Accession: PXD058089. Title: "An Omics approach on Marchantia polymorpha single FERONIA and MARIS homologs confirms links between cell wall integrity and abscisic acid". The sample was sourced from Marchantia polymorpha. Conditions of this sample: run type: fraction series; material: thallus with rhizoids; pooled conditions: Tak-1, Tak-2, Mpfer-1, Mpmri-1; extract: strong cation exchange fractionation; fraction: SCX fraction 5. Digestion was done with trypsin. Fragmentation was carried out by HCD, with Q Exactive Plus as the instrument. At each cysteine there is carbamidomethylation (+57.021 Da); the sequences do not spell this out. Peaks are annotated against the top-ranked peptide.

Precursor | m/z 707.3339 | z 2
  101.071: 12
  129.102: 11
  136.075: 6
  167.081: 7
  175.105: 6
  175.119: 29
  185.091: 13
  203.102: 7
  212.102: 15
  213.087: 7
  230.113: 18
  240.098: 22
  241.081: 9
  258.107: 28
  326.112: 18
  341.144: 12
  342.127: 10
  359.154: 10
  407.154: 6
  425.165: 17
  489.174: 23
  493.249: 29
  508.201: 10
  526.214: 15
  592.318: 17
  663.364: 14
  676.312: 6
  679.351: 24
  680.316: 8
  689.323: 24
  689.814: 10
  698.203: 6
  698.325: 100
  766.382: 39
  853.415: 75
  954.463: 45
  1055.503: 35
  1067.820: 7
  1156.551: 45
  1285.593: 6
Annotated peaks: y(1) +R (175.119); y(4) +GNF (493.249); y(5) +V (592.318); y(6) +S (679.351); y(7) +S (766.382); y(8) +S (853.415); y(9) +T (954.463); y(10) +T (1055.503); y(11) +T (1156.551); y(12) +E (1285.593); b(2) +QE (258.107); b(3) +T (359.154); b(2)-H2O (240.098); b(2)-NH3 (241.081); b(3)-H2O (341.144); b(3)-NH3 (342.127); a(1) (101.071); a(2) (230.113); precursor-H2O^2+ (698.325); int. TT-CO (175.105); int. TT-H2O (185.091); int. TT (203.102)
Leading candidate: QETTTSSSVGNFR [confident]
Chemical formula: C57H92N18O24
Monoisotopic mass: 1412.6532 Da
Error: +0.0 ppm
Bond coverage: 10 of 12
Neutral mass: 1412.653 Da
Order not fixed by the main ion series: G10-F12